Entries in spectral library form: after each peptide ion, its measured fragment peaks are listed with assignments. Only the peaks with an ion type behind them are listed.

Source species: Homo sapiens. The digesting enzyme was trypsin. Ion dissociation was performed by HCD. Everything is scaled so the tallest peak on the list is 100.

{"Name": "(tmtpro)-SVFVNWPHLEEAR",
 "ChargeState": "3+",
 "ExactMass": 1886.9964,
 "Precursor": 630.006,
 "mz_values": [110.071, 120.081, 158.092, 159.091, 175.119, 207.124, 223.155, 235.119, 246.156, 251.150, 305.216, 375.199, 377.696, 392.248, 426.222, 426.723, 463.322, 473.306, 491.316, 504.241, 606.287, 610.390, 617.324, 638.384, 737.451, 754.383, 834.405, 1151.556],
 "intensity_values": [16, 38, 4, 100, 15, 8, 4, 26, 25, 5, 4, 9, 14, 16, 7, 8, 5, 4, 37, 13, 4, 8, 30, 58, 27, 25, 5, 7],
 "assignment": ["H immonium", "F immonium", "y1-17", "W immonium", "y1", "PH-28 internal", "HL-28 internal", "PH internal", "y2", "HL internal", "intact tag", "y3", "y6(2+)", "b1", "y7(2+)", "y7(2+)+i", "a2", "b2-18", "b2", "y4", "PHLEE internal", "a3", "y5", "b3", "b4", "y6", "y7-17", "y9"]}
Match confidence: very strong, 99%